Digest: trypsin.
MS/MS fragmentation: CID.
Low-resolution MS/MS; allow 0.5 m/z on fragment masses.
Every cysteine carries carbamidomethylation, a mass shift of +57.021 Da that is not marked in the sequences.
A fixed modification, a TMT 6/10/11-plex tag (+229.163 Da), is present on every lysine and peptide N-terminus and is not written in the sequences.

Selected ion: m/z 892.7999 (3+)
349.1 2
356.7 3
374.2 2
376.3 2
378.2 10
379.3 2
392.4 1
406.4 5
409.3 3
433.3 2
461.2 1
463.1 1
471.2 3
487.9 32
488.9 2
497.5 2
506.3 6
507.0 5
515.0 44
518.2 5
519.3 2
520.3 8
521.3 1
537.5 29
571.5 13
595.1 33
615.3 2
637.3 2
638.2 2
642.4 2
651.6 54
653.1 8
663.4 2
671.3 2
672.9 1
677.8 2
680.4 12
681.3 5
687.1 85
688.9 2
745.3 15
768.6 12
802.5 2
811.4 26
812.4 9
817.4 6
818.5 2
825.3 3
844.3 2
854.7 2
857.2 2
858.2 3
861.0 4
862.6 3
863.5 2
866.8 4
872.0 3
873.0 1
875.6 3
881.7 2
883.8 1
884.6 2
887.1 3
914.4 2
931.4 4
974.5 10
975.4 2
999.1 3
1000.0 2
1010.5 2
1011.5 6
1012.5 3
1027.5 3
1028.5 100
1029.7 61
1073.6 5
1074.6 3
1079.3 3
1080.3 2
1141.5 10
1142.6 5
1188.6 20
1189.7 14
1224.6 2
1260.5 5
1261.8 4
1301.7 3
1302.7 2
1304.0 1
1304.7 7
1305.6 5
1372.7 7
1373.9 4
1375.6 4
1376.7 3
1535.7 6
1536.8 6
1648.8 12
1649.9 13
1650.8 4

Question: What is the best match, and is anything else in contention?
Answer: GSSGPPVYVDLAYIPNHCSGK
P(correct): 99%

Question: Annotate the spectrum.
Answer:
mz,ion
409.3,y5 2+
487.9,b8 2+
515.0,y7 2+
518.2,b4
519.3,b4 13C
520.3,y3
521.3,y3 13C
537.5,b9 2+
571.5,y8 2+
595.1,b10 2+
615.3,b5
642.4,b11-H2O 2+
651.6,b11 2+
680.4,y4
681.3,y4 13C
687.1,b12 2+
745.3,y11 2+
768.6,b13 2+ or y19 3+
811.4,b7
812.4,b7 13C
817.4,y5
818.5,y5 13C
931.4,y6
974.5,b8
975.4,b8 13C
999.1,b17 2+
1011.5,y7-NH3
1012.5,y7-NH3 13C
1028.5,y7
1073.6,b9
1074.6,b9 13C
1141.5,y8
1142.6,y8 13C
1188.6,b10
1189.7,b10 13C
1301.7,b11
1302.7,b11 13C
1304.7,y9
1305.6,y9 13C
1372.7,b12
1373.9,b12 13C
1375.6,y10
1376.7,y10 13C
1535.7,b13
1536.8,b13 13C
1648.8,b14
1649.9,b14 13C

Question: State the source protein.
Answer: Microtubule-associated protein 1A (Map1a, Q9QYR6), residues 2658 to 2678.